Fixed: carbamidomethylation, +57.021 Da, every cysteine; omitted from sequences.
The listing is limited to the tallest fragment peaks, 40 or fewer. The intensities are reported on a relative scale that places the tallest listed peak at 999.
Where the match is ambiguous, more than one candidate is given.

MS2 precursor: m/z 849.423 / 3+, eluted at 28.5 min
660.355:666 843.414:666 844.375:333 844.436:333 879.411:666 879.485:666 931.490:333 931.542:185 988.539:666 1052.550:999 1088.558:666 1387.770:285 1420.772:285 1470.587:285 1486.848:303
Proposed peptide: QDQAGAMSAAEVSQALNLTELKDR (fairly confident)
Modifications: none | Elemental formula: C104H176N32O40S | Share of listed intensity explained: 49% | Bond coverage: 5 of 23 | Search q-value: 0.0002 | Stretches of unproven order: Q1-A4, G5-S8, A9-E11, S13-L16, N17-R24
Peak labels: 843.414: precursor-H2O+++; 879.485: y16++; 988.539: y8; 1052.550: y20++; 1387.770: y12; 1486.848: y13

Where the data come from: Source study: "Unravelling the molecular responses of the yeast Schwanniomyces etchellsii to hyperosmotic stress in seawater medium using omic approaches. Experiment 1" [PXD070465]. Conditions of this sample: organism: Schwanniomyces etchellsii; strain: CECT 11406; material: yeast cells. The peptides result from digestion with trypsin. Note that the instrument was TripleTOF 6600+.